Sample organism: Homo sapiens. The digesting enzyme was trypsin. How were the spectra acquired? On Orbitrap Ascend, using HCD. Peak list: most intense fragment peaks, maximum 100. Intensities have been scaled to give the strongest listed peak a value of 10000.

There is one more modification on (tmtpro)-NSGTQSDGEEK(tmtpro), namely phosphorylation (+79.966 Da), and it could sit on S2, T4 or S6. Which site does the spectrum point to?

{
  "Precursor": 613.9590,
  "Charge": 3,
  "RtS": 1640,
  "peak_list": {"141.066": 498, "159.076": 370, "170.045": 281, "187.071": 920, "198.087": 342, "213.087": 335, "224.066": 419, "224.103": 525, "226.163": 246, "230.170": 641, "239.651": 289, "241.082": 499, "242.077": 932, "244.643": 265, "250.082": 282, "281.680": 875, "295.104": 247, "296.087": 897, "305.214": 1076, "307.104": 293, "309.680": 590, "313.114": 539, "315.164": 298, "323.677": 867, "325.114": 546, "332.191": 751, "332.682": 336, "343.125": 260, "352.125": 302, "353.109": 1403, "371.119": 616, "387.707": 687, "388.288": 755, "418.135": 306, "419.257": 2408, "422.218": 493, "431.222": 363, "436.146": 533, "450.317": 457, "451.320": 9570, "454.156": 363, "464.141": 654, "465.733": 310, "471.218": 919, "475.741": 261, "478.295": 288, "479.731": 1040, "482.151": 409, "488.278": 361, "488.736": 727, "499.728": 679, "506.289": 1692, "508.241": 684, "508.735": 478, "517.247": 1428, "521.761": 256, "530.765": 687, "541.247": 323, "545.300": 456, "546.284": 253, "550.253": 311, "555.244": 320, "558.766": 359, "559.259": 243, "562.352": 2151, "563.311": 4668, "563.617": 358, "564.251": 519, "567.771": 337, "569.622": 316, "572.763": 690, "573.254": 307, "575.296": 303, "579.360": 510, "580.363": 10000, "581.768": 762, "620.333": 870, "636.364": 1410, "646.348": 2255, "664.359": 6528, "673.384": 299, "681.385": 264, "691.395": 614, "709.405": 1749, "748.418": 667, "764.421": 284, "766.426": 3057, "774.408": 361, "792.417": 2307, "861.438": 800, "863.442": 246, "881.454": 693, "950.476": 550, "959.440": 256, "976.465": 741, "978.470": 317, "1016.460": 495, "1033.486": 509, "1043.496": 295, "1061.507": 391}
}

S6 accounts for b4 at 664.359 and b5 at 792.417, which T4 cannot do. b3 at 563.311, b4 at 664.359 and b5 at 792.417 can be matched with the modification on S6, but not with it on S2. Modified at S6: (tmtpro)-NSGTQS(ph)DGEEK(tmtpro).

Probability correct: 99%
Explained peaks:
- internal-GT-18, 141.066
- internal-GT, 159.076
- internal-GE, 187.071
- y1^2+, 226.163
- y2-18^2+, 281.680
- whole tag, 305.214
- b1, 419.257
- y1, 451.320
- y6-98^2+, 475.741
- a2, 478.295
- b2-18, 488.278
- b2, 506.289
- b3-18, 545.300
- b3-17, 546.284
- y2-18, 562.352
- b3, 563.311
- y2, 580.363
- a4, 636.364
- b4-18, 646.348
- b4, 664.359
- y3-18, 691.395
- y3, 709.405
- y4-18, 748.418
- a5, 764.421
- y4, 766.426
- b5-18, 774.408
- b5, 792.417
- b6-98, 861.438
- y5-18, 863.442
- y5, 881.454
- y6-98, 950.476
- b7-98, 976.465
- b8-98, 1033.486